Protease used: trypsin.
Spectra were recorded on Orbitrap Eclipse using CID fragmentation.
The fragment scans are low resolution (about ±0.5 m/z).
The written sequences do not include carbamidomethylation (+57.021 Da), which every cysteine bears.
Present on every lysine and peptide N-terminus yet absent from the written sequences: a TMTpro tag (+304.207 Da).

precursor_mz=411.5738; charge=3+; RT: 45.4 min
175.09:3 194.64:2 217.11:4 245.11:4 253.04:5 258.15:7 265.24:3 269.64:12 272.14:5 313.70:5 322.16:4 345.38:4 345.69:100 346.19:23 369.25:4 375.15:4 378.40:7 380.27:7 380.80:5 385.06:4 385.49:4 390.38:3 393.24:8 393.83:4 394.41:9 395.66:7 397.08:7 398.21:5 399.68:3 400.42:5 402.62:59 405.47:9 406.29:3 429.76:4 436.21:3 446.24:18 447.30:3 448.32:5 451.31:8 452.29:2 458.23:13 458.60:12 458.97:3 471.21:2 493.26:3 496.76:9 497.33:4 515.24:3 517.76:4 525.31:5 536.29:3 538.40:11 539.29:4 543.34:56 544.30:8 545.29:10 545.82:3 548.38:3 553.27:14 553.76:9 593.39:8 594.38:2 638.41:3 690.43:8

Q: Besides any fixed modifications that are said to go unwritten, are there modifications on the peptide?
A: No, there is none to report.

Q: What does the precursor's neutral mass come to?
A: Taking the proton mass 1.00728 off the m/z and then multiplying by 3 gives 1231.700 Da.

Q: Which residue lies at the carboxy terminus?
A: R, that is, arginine.

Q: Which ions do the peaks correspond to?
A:
* 175.09 = y1
* 345.69 = y6 2+
* 394.41 = b4 2+
* 446.24 = y4
* 447.30 = y4 isotope
* 543.34 = b2
* 544.30 = b2 isotope
* 593.39 = y5
* 594.38 = y5 isotope
* 690.43 = y6

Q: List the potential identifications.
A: THPFATVR [0.98]